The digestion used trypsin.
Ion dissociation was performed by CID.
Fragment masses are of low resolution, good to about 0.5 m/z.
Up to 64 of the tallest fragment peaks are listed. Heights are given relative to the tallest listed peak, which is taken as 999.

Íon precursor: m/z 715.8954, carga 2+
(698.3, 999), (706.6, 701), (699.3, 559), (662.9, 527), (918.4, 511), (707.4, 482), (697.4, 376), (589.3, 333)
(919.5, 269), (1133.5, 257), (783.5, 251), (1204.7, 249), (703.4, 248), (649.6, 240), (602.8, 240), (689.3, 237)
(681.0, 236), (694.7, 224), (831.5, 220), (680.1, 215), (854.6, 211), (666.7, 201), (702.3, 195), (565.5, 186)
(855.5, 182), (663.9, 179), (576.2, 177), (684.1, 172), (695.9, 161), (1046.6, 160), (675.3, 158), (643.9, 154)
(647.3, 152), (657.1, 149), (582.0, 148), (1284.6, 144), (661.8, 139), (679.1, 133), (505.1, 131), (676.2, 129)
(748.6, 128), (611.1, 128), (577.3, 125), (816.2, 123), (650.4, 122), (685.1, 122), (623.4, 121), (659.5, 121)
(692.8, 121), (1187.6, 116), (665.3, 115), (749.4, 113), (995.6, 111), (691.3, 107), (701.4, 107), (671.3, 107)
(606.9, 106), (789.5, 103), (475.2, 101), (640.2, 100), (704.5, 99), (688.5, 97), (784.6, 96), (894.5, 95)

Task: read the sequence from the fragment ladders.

A neutral mass of 1429.776 Da follows from the precursor at m/z 715.8954 with charge 2+.

Reading the y ions from the C-terminus, with water plus a proton (19.018) as the start:
y ion 475.2: +456.2 = a gap, not read here
y ion 589.3: +114.1 = N
y ion 702.3: +113.0 = L/I
y ion 831.5: +129.2 = E
y ion 918.4: +86.9 = S
y ion 1046.6: +128.2 = K/Q
y ion 1133.5: +86.9 = S
y ion 1204.7: +71.2 = A
Subtracting the last y ion from MH+: 226.1 = possibly E + P, or L/I + L/I

Result: [226.1]AS(K/Q)SELN[456.2], incomplete where a mass is shown. Read L as L or I.

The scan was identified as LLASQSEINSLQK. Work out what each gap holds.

The gap of 226.1 is LL, calculated 226.168.
The gap of 456.2 is SLQK, calculated 456.270.
Peptide mass: 1429.778 Da (calculated).

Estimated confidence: 99%
Annotated peaks:
* 475.2 = y4
* 589.3 = y5 +N
* 702.3 = y6 +I
* 831.5 = y7 +E
* 918.4 = y8 +S
* 1046.6 = y9 +Q
* 1133.5 = y10 +S
* 1204.7 = y11 +A
* 602.8 = y11²⁺
* 659.5 = y12²⁺ +L
* 1284.6 = b12
* 1187.6 = y11-NH3
* 706.6 = parent-H2O²⁺
* 919.5 = y8 13C